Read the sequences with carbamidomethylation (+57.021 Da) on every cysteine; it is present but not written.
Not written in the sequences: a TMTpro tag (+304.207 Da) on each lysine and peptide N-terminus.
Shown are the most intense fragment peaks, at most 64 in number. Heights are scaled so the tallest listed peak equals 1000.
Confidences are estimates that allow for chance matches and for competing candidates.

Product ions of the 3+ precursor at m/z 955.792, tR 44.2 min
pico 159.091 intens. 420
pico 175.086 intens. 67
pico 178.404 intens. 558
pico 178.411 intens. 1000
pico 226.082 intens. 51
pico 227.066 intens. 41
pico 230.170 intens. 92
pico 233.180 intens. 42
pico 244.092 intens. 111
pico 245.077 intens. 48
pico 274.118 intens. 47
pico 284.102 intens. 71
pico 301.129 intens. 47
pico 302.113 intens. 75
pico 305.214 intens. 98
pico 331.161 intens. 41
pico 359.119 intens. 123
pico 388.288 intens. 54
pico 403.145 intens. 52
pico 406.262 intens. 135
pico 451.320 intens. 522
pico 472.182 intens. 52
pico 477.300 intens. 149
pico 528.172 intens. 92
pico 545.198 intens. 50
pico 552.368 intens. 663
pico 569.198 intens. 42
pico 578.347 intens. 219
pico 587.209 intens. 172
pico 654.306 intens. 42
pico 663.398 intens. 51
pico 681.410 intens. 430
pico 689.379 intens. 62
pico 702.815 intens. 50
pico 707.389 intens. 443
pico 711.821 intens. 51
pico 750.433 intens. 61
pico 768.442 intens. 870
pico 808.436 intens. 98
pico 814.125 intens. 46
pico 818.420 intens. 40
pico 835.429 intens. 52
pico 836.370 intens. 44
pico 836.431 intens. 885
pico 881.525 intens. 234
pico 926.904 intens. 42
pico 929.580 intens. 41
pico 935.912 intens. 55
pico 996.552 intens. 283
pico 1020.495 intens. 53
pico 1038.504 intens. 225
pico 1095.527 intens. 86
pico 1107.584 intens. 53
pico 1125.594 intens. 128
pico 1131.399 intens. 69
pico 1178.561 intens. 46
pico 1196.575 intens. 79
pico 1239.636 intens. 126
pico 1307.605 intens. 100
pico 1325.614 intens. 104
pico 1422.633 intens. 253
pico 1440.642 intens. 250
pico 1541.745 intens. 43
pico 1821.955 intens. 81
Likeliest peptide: TATEEW(+15.99)GTEDWNEDLSETK
Certainty: very likely
Chemical formula: C111[13C]14H187N25[15N]4O47 | Calculated mass: 2864.3485 Da | Intensity explained: 73% | Backbone bonds with an ion: 18 of 18 | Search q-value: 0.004 | Organism: Homo sapiens | Stretches of unproven order: none
Assignments:
* 159.091 = immonium W
* 226.082 = int NE-H2O
* 227.066 = int ED-H2O
* 244.092 = int NE
* 245.077 = int ED
* 274.118 = int DW-CO
* 301.129 = int WN
* 302.113 = int DW
* 305.214 = intact tag
* 359.119 = int NED
* 403.145 = int GTED
* 406.262 = b1
* 451.320 = y1
* 477.300 = b2
* 545.198 = int EDWN
* 552.368 = y2
* 578.347 = b3
* 663.398 = y3-H2O
* 681.410 = y3
* 689.379 = b4-H2O
* 707.389 = b4
* 750.433 = y4-H2O
* 768.442 = y4
* 808.436 = a5
* 818.420 = b5-H2O
* 836.431 = b5
* 881.525 = y5
* 996.552 = y6
* 1020.495 = b6-H2O
* 1038.504 = b6
* 1095.527 = b7
* 1107.584 = y7-H2O
* 1125.594 = y7
* 1178.561 = b8-H2O
* 1196.575 = b8
* 1239.636 = y8
* 1307.605 = b9-H2O
* 1325.614 = b9
* 1422.633 = b10-H2O
* 1440.642 = b10

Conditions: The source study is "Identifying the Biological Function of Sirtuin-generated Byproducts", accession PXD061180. Organism: Homo sapiens. Conditions of this sample: strain: HCT116; material: cell lysate; extract: soluble fraction after 48-58 °C heat gradient; multiplexed treatments: water control, O-acetyl-ADP-ribose, ADP-ribose, nicotinamide, NAD, AMP (1 mM each). The proteins were cleaved with trypsin. Instrument: Orbitrap Fusion Lumos, HCD.